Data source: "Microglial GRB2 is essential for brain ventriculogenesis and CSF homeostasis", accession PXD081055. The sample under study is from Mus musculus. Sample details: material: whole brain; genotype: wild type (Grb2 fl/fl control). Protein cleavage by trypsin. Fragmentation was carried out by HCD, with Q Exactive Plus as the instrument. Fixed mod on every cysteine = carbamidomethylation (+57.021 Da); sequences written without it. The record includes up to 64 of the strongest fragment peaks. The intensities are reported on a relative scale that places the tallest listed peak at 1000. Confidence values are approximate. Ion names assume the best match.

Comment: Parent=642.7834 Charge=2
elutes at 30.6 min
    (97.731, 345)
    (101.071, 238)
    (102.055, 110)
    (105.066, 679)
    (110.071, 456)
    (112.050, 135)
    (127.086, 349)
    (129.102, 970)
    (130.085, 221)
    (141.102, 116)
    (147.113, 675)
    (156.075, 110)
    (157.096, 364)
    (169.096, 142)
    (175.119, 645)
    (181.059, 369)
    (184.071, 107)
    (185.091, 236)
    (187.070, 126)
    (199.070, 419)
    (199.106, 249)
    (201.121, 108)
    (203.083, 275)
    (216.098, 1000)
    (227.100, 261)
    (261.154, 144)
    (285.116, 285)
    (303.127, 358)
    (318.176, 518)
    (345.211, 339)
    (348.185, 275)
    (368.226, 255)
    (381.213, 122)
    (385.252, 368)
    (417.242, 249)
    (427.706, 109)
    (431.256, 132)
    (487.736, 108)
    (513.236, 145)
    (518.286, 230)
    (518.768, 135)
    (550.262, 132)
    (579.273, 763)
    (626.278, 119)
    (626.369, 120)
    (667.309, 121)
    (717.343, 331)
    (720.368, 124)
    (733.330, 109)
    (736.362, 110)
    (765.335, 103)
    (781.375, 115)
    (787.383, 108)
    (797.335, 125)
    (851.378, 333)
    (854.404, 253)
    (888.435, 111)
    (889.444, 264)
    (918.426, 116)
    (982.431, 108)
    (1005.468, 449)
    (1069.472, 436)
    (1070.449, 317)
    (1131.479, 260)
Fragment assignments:
147.113: y1 +K
261.154: y2 +N
348.185: y3 +S
518.286: y5 +GL
736.362: y7 +AM[+15.9949]
851.378: y8 +D
982.431: y9 +M
1069.472: y10 +S
216.098: b2 +SQ
303.127: b3 +S
129.102: y1-H2O
130.085: y1-NH3
918.426: y9-CH4SO
1005.468: y10-CH4SO
199.070: b2-NH3
285.116: b3-H2O
101.071: Imm-Q
Best candidate: SQSMDAM[+15.9949]GLSNK, probability 95%
Modifications: oxidation on M7; Calculated mass: 1283.5486 Da; Mass error: +2.8 ppm; Intensity explained: 36%; Cleavages seen: 8 of 11; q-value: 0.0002; From protein: Rap1 GTPase-activating protein 1 (Rap1gap, A2ALS5)